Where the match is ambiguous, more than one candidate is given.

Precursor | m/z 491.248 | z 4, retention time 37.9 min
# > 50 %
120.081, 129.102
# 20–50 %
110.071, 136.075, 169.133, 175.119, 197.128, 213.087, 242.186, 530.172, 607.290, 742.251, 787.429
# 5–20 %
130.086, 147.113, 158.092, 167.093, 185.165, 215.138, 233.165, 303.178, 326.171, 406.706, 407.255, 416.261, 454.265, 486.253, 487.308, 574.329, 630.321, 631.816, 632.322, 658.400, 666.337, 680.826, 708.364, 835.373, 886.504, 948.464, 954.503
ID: LRHFEELETIM(ox)DREK (confidence 90%)
Intensity explained: 34%
Backbone bonds with an ion: 4 of 14
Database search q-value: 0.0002
Source protein: SWI/SNF complex subunit SMARCC1 (SMARCC1, Q92922)
Protein positions: 911-925
Observed mass: 1960.963 Da
Residues whose order the peaks leave open: L1-H3, F4-E6, L7-M11, D12-E14
Fragment assignments: 110.071 = Imm-H, 120.081 = Imm-F, 129.102 = y(1)-H2O, 130.086 = y(1)-NH3, 147.113 = y(1), 406.706 = b(6)(2+), 407.255 = b(3), 630.321 = y(5)-CH4SO, 666.337 = b(5)-NH3, 708.364 = b(11)(2+)

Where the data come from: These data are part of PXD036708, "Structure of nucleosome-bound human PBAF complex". Taxon: Homo sapiens. Digestion of the proteins employed trypsin. These are HCD spectra acquired on Q Exactive.